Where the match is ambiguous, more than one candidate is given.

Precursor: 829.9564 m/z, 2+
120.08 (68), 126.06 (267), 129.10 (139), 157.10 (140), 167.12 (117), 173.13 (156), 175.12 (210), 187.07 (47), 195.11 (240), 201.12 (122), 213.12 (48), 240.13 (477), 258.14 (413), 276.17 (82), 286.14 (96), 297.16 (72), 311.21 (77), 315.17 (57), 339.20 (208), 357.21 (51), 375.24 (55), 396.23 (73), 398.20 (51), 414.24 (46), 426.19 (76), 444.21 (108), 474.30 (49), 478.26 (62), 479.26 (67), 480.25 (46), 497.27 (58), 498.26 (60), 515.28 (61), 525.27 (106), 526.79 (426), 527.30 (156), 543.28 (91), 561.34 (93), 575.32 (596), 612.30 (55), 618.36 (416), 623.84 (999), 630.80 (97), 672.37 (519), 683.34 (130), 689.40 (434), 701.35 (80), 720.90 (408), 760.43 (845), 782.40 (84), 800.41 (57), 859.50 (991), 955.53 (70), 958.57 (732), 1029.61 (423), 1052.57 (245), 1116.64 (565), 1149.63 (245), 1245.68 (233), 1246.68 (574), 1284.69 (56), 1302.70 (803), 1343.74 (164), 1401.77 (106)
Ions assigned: 129.10: a2; 157.10: b2; 173.13: int. VT-CO; 175.12: y1; 187.07: int. GE; 201.12: int. VT; 240.13: b3-H2O; 258.14: b3; 276.17: y2; 286.14: int. VGE; 315.17: int. AGSV; 339.20: b4-H2O; 357.21: b4; 375.24: y3; 396.23: b5-H2O; 414.24: b5; 474.30: y4; 515.28: a6; 525.27: b6-H2O; 543.28: b6; 561.34: y5; 612.30: b7-H2O; 618.36: y6; 672.37: y7-NH3; 683.34: b8-H2O; 689.40: y7; 701.35: b8; 760.43: y8; 782.40: b9-H2O; 800.41: b9; 859.50: y9; 958.57: y10; 1029.61: y11; 1116.64: y12; 1245.68: y13; 1284.69: b15; 1302.70: y14; 1401.77: y15
Proposed peptides:
1) GVTVGESAVVAAGSVVTR (0.99)
Molecular formula: C70H123N21O25
Calculated mass: 1657.8999 Da
Error: -1.0 ppm
Cleavages seen: 16 of 17
From protein: Acetyltransferase (FRAAL1247, Q0RRB2)
Position in protein: 170-187
Precursor neutral mass: 1657.898 Da
Probable co-eluting peptide: FAPPPPPPEQAELLR/2 at m/z 829.95, with 1052.57: y9; 1149.63: y10; 1246.68: y11; 1343.74: y12

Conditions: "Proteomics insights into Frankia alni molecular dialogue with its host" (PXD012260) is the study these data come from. The analysed material came from Frankia alni ACN14a. Conditions of this sample: strain: ACN14a. Enzyme: trypsin. MS instrument: Q Exactive.